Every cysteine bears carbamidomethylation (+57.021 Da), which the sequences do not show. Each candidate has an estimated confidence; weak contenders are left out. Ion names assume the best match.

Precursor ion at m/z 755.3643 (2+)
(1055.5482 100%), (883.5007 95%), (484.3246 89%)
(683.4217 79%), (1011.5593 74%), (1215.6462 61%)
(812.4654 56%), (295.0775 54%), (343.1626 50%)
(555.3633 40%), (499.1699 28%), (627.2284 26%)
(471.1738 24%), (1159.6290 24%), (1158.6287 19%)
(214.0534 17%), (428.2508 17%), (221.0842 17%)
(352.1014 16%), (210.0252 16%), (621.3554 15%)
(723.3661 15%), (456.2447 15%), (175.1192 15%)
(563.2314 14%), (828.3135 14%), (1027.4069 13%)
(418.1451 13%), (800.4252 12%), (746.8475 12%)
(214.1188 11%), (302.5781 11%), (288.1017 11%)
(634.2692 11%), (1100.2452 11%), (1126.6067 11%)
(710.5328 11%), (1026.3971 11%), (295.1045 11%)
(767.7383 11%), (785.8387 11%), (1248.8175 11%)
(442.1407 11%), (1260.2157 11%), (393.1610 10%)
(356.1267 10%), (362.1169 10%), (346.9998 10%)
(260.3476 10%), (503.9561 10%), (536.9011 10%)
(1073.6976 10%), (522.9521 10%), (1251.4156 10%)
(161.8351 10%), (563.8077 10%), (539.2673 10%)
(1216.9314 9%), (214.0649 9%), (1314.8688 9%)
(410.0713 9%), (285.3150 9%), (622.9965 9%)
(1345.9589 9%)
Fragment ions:
- y1, 175.1192
- y4, 484.3246
- y5, 555.3633
- y7, 683.4217
- y8, 812.4654
- y9, 883.5007
- y10, 1011.5593
- y11, 1158.6287
- y12, 1215.6462
- b2, 295.0775
- b3, 352.1014
- b4, 499.1699
- b5, 627.2284
- b10, 1026.3971
- b3-CH4SO, 288.1017
- b5-CH4SO, 563.2314
- b6-CH4SO, 634.2692
- a4, 471.1738
- precursor-CH4SO²⁺, 723.3661
- precursor-NH3²⁺, 746.8475
- b10 13C, 1027.4069
- y11 13C, 1159.6290
Likeliest peptide: M(ox)M(ox)GFQAEGAAPIVR
P(correct): 99%
Precursor mass error: +1.6 ppm
Backbone bonds with an ion: 9 of 13
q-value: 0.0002
Source protein: Threonine synthase (thrC, A0A916NVG5)
Position in protein: 213-226
Protein's organism: Dehalococcoides mccartyi
Neutral mass: 1508.714 Da
Residues whose order the peaks leave open: G8-A9, P11-V13

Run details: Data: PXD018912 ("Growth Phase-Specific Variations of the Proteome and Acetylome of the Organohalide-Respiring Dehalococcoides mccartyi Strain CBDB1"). The sample was prepared from Dehalococcoides mccartyi CBDB1. Experimental condition: strain: CBDB1; material: cells; medium: carbonate-buffered synthetic medium with acetate, hydrogen and 1,2,3-trichlorobenzene. Enzyme: trypsin.